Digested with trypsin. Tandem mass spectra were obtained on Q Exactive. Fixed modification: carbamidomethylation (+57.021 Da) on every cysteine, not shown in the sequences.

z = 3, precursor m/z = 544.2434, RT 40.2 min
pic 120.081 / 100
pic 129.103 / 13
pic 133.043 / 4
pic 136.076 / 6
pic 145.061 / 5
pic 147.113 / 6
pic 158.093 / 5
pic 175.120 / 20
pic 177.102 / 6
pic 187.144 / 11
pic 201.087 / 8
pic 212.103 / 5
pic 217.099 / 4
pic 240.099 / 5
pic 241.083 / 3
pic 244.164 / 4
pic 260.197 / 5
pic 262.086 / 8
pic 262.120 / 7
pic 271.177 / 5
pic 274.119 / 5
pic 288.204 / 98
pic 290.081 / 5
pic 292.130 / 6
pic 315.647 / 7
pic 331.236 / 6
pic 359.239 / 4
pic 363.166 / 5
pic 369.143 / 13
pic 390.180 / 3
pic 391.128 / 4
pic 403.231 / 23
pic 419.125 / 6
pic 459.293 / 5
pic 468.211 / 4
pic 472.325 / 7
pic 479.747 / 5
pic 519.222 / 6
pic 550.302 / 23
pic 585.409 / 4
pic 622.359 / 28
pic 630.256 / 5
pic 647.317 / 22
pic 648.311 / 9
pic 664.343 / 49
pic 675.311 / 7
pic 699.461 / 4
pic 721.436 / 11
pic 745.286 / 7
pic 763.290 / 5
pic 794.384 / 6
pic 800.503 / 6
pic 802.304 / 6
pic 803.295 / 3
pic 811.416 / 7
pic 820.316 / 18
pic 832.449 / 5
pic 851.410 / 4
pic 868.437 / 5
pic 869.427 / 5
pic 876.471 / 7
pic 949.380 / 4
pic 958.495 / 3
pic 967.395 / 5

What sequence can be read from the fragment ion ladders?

The precursor appears at m/z 544.2434 with charge 3+; its neutral mass is 1629.708 Da.

From a start of water plus a proton (19.018), the y ions read from the C-terminal end:
y1 175.120: +156.102 = R
y2 288.204: +113.084 = L/I
y3 403.231: +115.027 = D
y4 550.302: +147.071 = F
y5 664.343: +114.041 = N
y6 811.416: +147.073 = F
y7 868.437: +57.021 = G
What is left from the last y ion to MH+: 762.28 = a stretch of undetermined residues

b ions: N-terminus first, starting mass one proton (1.007):
b(n) 390.180: +389.173 = a stretch of undetermined residues
b(n) 519.222: +129.042 = E
b(n) 763.290: +244.068 = maybe D + E; order not shown
b(n) 820.316: +57.026 = G
b(n) 967.395: +147.079 = F

That gives [gap 389.173]E[gap 244.068]GFNFDLR; these steps do not settle the rest. L is written for L/I.

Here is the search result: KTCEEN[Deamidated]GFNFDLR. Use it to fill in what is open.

The gap of 389.173 is KTC[Carbamidomethyl], calculated 389.173.
The gap of 244.068 is EN[Deamidated], calculated 244.070.
Calculated mass 1629.709 Da; observed 1629.708 Da.

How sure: 0.98
Fragment assignments: 175.120 (y1 +R); 288.204 (y2 +L); 403.231 (y3 +D); 550.302 (y4 +F); 664.343 (y5 +N); 811.416 (y6 +F); 868.437 (y7 +G); 390.180 (b3 +KTC); 519.222 (b4 +E); 763.290 (b6 +EN[Deamidated]); 820.316 (b7 +G); 967.395 (b8 +F); 158.093 (y1-NH3); 271.177 (y2-NH3); 647.317 (y5-NH3); 794.384 (y6-NH3); 851.410 (y7-NH3); 630.256 (b5-H2O); 745.286 (b6-H2O); 802.304 (b7-H2O); 803.295 (b7-NH3); 949.380 (b8-H2O); 262.086 (internal-TC); 262.120 (internal-FN); 290.081 (internal-CE); 391.128 (internal-TCE); 419.125 (internal-CEE); 120.081 (imm. F); 133.043 (imm. C(cam))